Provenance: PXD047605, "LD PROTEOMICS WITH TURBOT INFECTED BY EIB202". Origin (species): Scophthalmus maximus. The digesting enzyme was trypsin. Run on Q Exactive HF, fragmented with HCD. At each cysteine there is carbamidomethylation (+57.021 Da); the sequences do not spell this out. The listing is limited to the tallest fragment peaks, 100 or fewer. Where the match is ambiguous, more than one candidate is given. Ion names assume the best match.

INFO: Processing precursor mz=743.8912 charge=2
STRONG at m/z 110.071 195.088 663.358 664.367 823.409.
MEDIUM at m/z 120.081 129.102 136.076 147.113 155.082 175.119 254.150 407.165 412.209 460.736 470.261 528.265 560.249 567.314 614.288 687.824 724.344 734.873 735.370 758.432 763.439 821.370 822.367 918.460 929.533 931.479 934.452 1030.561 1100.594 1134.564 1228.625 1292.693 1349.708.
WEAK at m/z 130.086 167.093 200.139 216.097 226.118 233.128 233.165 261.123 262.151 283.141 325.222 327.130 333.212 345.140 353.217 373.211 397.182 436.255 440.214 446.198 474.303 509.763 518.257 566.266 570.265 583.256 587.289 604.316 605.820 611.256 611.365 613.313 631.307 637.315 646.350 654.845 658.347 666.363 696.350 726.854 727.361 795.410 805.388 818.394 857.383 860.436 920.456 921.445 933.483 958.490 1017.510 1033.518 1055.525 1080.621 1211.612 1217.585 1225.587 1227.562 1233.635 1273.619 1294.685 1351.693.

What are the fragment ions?
y1 = 147.113, y3 = 373.211, y4 = 470.261, y5 = 567.314, y6 = 664.367, y7 = 763.439, y10 = 1080.621, y12 = 1292.693, y13 = 1349.708, b2 = 195.088, b4 = 407.165, b6 = 611.256, b7 = 724.344, b8 = 823.409, b8²⁺ = 412.209, b9 = 920.456, b9²⁺ = 460.736, b10 = 1017.510, b12 = 1211.612, y1-H2O = 129.102, y1-NH3 = 130.086, y6-H2O = 646.350, y13-H2O²⁺ = 666.363, b8-H2O = 805.388, a2 = 167.093, a7 = 696.350, a8 = 795.410, prec-H2O²⁺ = 734.873, prec-NH3²⁺ = 735.370, int GP = 155.082, int GPN[+0.9840]G = 327.130, imm H = 110.071, imm F = 120.081

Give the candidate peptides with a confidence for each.
HGPN[+0.9840]GFIVPPPPEK [98%]

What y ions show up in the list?
y1, y3, y4, y5, y6, y7, y10, y12 and y13.

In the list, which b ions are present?
b2, b4, b6, b7, b8, b9, b10 and b12.

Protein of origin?
Sorting nexin-1 (F2P81_006475, A0A6A4T374), residues 485 to 498; it is shared, with other genes numbering 2.

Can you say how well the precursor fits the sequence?
Since the calculated m/z is 743.8881, the error works out to +4.2 ppm.